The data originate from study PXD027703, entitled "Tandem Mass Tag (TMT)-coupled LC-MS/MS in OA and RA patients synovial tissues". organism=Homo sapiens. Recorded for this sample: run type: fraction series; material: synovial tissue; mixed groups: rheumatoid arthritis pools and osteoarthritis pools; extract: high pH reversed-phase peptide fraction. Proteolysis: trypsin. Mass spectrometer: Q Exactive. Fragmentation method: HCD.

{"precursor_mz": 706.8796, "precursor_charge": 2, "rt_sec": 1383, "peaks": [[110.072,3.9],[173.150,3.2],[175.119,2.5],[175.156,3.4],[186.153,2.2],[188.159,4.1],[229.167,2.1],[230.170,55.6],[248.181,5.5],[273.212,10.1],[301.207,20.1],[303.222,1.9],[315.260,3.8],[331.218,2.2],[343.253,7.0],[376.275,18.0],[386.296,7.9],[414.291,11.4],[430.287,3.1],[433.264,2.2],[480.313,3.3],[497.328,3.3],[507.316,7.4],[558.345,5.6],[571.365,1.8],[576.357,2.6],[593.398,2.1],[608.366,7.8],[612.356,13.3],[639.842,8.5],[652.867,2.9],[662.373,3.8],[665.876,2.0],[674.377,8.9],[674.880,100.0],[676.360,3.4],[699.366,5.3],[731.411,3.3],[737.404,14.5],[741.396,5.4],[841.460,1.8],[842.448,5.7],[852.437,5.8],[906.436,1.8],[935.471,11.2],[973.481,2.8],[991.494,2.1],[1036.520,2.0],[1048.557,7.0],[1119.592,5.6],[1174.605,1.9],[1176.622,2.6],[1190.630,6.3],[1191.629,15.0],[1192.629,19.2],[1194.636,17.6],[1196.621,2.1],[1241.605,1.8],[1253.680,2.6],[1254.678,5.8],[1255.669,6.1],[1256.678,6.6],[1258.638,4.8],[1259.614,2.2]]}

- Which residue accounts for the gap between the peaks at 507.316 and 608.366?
  The distance between the peaks is 101.050, which fits the residue mass of threonine (T), 101.048.

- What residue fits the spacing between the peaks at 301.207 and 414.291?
  Gap 113.084: leucine or isoleucine (L/I), residue mass 113.084.

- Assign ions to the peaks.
  230.170 [tag ion], 273.212 [a1], 301.207 [b1], 376.275 [y1], 386.296 [a2], 414.291 [b2], 497.328 [b3-CH4SO], 507.316 [y2], 608.366 [y3], 612.356 [b4-CH4SO], 674.880 [p-CH4SO^2], 676.360 [b4], 737.404 [y4], 741.396 [b5-CH4SO], 842.448 [b6-CH4SO], 852.437 [y5], 906.436 [b6], 935.471 [y6-CH4SO], 973.481 [b7-CH4SO], 1048.557 [y7-CH4SO]

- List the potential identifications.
  (+229.16)-ALM(+15.99)DETMK(+229.16)
Probability correct: 99%

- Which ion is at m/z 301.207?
  At m/z 301.207 the ion is b1, which denotes the first residue (A), charge 1+.

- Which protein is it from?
  Apolipoprotein E (APOE, P02649), residues 80 to 87.

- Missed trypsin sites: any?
  It has none.

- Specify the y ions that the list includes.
  y1, y2, y3, y4 and y5.